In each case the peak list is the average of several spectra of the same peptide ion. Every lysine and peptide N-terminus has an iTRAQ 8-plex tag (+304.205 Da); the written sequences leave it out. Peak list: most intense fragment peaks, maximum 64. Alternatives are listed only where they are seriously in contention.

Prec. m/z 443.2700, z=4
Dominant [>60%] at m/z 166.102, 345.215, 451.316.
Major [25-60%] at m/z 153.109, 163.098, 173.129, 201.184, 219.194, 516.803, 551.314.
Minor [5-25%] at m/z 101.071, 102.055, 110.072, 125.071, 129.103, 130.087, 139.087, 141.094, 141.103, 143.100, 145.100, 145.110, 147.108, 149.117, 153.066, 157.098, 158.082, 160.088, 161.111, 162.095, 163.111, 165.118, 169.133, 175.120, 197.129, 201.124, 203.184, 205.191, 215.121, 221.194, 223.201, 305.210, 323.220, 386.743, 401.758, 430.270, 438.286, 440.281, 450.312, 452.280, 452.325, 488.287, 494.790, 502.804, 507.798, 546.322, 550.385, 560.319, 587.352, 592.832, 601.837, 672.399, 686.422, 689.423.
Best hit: RLDITESTVK, 99%
Mods: only the fixed ones
Formula: C63[13C]14H136N20[15N]2O24
Explained intensity: 36%
Protein match: Nitrate/nitrite response regulator protein NarL (narL, P0AF28)
Location: 179-188
Species: Escherichia coli
Residues whose order the peaks leave open: R1-D3
Fragment annotation:
ion	m/z
y(1)	451.316
y(2)	550.385
b(3)	689.423
b(3)^2+	345.215
b(4)^2+	401.758
b(5)^2+	452.280
b(6)^2+	516.803
b(7)^2+	560.319
b(3)-NH3	672.399
b(6)-H2O^2+	507.798
b(7)-H2O^2+	551.314
b(8)-H2O^2+	601.837
E immonium	102.055
tag ion	305.210
y(1) isotope	452.325

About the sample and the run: The sample was taken from Escherichia coli. The fragments were produced by HCD.